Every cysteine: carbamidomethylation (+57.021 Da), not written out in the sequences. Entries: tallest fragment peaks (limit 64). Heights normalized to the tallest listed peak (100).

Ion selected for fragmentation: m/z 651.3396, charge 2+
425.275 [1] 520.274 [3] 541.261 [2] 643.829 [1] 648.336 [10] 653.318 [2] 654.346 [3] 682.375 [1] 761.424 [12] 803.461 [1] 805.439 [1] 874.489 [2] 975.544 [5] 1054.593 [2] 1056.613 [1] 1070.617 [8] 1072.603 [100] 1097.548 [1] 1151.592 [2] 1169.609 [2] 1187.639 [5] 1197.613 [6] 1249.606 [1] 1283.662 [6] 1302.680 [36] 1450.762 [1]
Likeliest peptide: NDPK(hib)LQELMK (highly likely)
Modifications: hydroxyisobutyrylation on K4 | Matched intensity: 68% | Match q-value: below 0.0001 | Protein: Alpha-parvin (Parva, Q9EPC1) | Position in protein: 90-99 | Taxon: Mus musculus | Precursor neutral mass: 1300.665 Da
Assigned peaks:
425.275 [1][internal PK(hib)L] 520.274 [3][y4] 541.261 [2][b4] 643.829 [1][n/a] 648.336 [10][y5] 653.318 [2][n/a] 654.346 [3][b5] 682.375 [1][internal PK(hib)LQE] 761.424 [12][y6] 803.461 [1][n/a] 805.439 [1][n/a] 874.489 [2][n/a] 975.544 [5][y7] 1054.593 [2][y8-H2O] 1056.613 [1][n/a] 1070.617 [8][n/a] 1072.603 [100][y8] 1097.548 [1][n/a] 1151.592 [2][n/a] 1169.609 [2][y9-H2O] 1187.639 [5][y9] 1197.613 [6][n/a] 1249.606 [1][n/a] 1283.662 [6][n/a] 1302.680 [36][n/a] 1450.762 [1][n/a]

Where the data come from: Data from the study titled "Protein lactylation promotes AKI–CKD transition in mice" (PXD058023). Sample species: Mus musculus. Sample conditions: material: kidney. Peptides were produced with trypsin as the protease. Spectrometer: timsTOF Pro. Where isotope peaks gave a fragment's charge, it was converted to its singly charged m/z.